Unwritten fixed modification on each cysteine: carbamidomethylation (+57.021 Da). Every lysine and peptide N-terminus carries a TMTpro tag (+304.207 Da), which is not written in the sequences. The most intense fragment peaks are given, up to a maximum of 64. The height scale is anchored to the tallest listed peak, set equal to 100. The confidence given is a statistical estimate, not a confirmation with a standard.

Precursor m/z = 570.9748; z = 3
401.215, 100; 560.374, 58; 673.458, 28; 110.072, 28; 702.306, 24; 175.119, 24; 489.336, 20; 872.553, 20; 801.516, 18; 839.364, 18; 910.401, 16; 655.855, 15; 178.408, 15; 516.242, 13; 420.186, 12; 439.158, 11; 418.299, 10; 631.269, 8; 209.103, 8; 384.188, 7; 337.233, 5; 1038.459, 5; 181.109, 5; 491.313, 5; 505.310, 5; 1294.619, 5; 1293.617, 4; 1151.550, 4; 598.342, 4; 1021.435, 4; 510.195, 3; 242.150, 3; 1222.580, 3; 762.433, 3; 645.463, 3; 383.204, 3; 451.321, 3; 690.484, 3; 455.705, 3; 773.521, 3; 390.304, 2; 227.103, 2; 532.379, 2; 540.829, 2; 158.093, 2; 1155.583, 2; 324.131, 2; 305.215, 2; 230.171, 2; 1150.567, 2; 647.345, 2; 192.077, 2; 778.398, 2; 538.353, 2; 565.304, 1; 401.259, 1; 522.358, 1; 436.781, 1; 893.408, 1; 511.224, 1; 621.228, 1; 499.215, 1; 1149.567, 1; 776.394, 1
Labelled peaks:
ion	m/z
immonium H	110.07
y1-NH3	158.09
y1	175.12
int AH-CO	181.11
int AH	209.10
int PE	227.10
int LQ	242.15
tag ion	305.22
int HAD	324.13
y3-H2O	383.20
y3-NH3	384.19
a1	390.30
y3	401.22
b1	418.30
y7^2+	420.19
int HADD	439.16
y8^2+	455.71
b2	489.34
y4-NH3	499.22
b7^2+	505.31
y9-NH3^2+	511.22
y4	516.24
a3	532.38
b8^2+	540.83
b3	560.37
precursor-NH3^3+	565.30
b9^2+	598.34
y5	631.27
a4	645.46
b10-NH3^2+	647.35
b10^2+	655.86
b4	673.46
y6	702.31
a5	773.52
b5	801.52
y7	839.36
b6	872.55
y8	910.40
y9-NH3	1021.44
y9	1038.46
y10	1151.55
y11	1222.58
y12	1293.62
y12 13C	1294.62
Assignment: LAALQAHADDPER [confident]
Mods: only the fixed ones
Elemental formula: C67[13C]7H120N20[15N]2O24
Protein match: Deoxyhypusine hydroxylase (DOHH, Q9BU89)
Protein's organism: Homo sapiens
Neutral mass: 1709.903 Da
Residues the ladder does not order: P11-E12

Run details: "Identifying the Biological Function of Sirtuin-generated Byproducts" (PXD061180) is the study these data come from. organism=Homo sapiens. Sample conditions: strain: HCT116; material: cell lysate; extract: soluble fraction after 48-58 °C heat gradient; multiplexed treatments: water control, O-acetyl-ADP-ribose, ADP-ribose, nicotinamide, NAD, AMP (1 mM each). Proteins were proteolysed with trypsin. MS2 spectra: HCD, acquired on Orbitrap Fusion Lumos.